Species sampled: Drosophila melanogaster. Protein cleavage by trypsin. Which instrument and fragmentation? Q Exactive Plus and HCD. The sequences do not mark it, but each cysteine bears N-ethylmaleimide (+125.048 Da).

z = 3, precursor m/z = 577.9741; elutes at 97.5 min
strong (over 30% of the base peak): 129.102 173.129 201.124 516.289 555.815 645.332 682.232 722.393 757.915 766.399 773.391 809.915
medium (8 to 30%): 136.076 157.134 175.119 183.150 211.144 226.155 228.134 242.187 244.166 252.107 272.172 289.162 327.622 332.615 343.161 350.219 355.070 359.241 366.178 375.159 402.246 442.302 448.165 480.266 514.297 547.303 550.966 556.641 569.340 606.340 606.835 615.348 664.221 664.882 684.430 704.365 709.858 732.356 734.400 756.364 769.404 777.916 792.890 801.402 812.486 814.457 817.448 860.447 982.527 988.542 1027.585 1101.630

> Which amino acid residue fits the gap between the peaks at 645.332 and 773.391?
A gap of 128.059 fits glutamine (Q), residue mass 128.059.

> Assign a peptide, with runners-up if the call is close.
LSLKIEQM[+15.9949]QENINR (prob. 99%)

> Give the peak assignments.
a2 173.129
y1 175.119
b2 201.124
y2 289.162
y3 402.246
b4 442.302
b8++ 480.266
y4 516.289
precursor-CH4SO+++ 556.641
y5 645.332
b6 684.430
y11++ 709.858
y12-CH4SO++ 734.400
y6-NH3 756.364
y12++ 766.399
y6 773.391
y13-CH4SO++ 777.916
y13-NH3++ 801.402
y13++ 809.915
b7 812.486
Another precursor seems to contribute: HM[+15.9949]YM[+15.9949]SLADVQIKKEEDIAR/4 at m/z 578.04, with y3 359.241, b3 448.165, b5 682.232, y6 732.356, y7 860.447, y8 988.542, y9 1101.630